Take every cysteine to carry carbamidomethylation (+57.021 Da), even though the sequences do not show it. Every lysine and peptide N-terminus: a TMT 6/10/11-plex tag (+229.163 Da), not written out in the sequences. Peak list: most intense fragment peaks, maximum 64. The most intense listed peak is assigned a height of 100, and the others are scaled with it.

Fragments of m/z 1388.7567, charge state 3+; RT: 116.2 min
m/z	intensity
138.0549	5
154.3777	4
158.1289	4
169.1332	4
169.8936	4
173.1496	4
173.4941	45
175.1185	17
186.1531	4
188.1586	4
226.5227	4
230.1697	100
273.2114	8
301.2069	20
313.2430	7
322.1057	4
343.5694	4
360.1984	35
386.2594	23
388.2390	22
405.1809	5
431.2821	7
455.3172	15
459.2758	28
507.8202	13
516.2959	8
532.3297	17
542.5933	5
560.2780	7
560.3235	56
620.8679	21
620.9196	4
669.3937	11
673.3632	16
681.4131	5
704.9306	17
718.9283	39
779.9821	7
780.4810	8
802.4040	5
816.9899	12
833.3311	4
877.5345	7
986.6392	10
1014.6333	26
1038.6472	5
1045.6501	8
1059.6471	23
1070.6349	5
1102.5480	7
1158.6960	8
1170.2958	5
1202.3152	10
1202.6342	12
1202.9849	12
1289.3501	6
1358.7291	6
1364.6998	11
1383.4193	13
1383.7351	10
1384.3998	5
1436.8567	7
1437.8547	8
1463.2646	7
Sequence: ASATPKPEPVPVQKPTVTSVCAETAQELAEGQR (99%)
Share of listed intensity explained: 66% | Backbone bonds with an ion: 17 of 32 | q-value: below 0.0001 | Source protein: PDZ and LIM domain 5 (PDLIM5, A0A8D1KNL1) | Species: Sus scrofa | Precursor neutral mass: 4163.248 Da | Stretches of unproven order: P5-K6, P7-E8, P11-V12, Q13-K14, P15-T16, V17-E23, T24-Q26, A29-E30, G31-Q32
Annotation: 175.12 -> y(1), 360.20 -> y(3), 560.28 -> y(5), 673.36 -> y(6), 802.40 -> y(7), 1102.55 -> y(10), 1364.70 -> y(23)++, 301.21 -> b(1), 388.24 -> b(2), 459.28 -> b(3), 560.32 -> b(4), 1014.63 -> b(6), 507.82 -> b(6)++, 620.87 -> b(8)++, 669.39 -> b(9)++, 1436.86 -> b(10), 718.93 -> b(10)++, 816.99 -> b(12)++, 1059.65 -> b(14)++, 1158.70 -> b(16)++, 273.21 -> a(1), 431.28 -> a(3), 532.33 -> a(4), 986.64 -> a(6), 455.32 -> PK internal, 681.41 -> PKPE internal, 877.53 -> PKPEPV internal, 230.17 -> whole tag, 1437.85 -> b(10) isotope

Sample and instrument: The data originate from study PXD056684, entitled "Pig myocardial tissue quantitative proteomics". The specimen is from Sus scrofa domesticus. The sample: strain: Large White; material: myocardial tissue. The peptides come from proteins digested with trypsin. MS instrument: Orbitrap Fusion | fragmentation: HCD.